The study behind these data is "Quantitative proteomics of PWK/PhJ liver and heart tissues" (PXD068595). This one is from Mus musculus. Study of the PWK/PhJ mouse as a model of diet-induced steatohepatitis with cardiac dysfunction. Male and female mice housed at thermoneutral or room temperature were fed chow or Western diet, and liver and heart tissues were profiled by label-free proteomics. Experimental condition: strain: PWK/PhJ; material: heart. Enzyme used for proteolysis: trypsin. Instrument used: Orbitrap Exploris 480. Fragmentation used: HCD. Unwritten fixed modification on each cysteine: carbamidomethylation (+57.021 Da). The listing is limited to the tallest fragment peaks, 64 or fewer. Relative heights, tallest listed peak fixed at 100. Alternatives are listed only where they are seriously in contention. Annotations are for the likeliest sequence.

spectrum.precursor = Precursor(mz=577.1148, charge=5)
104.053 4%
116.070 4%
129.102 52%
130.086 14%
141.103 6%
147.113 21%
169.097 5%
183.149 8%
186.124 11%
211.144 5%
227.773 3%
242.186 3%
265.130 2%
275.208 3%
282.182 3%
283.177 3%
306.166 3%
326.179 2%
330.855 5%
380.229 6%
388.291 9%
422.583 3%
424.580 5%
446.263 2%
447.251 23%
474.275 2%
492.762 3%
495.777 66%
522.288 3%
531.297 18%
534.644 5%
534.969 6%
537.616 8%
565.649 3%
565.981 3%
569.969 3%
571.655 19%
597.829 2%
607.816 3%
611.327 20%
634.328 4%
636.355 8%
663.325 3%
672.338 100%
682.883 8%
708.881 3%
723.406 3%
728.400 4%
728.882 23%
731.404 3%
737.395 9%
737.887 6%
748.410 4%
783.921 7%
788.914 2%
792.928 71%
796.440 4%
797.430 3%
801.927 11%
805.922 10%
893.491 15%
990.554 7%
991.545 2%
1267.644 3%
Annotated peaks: 611.327 [y5]; 306.166 [y5^2+]; 796.440 [y7 +GK]; 893.491 [y8 +P]; 447.251 [y8^2+]; 990.554 [y9 +P]; 495.777 [y9^2+]; 330.855 [y9^3+]; 531.297 [y10^2+ +A]; 636.355 [y12^2+ +PI]; 424.580 [y12^3+]; 597.829 [b12^2+]; 682.883 [b14^2+ +VA]; 748.410 [b15^2+ +M]; 805.922 [b16^2+ +D]; 537.616 [b16^3+]; 569.969 [b17^3+ +P]; 326.179 [b4-H2O]; 282.182 [internal PIA]; 283.177 [internal GKP]; 380.229 [internal PPGK]; 104.053 [immonium M]
Proposed peptide: GTGKPSRPSKPTVAMDPIAPPGKPQNPR (good)
Modified residues: none | Formula: C125H209N39O37S | Intensity explained: 33% | Backbone bonds with an ion: 10 of 27 | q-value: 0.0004 | Source protein: Titin (Ttn, A2ASS6) | Protein's organism: Mus musculus | Observed mass: 2880.538 Da | Residues the ladder does not order: G1-T12, V13-A14, G22-K23, P24-R28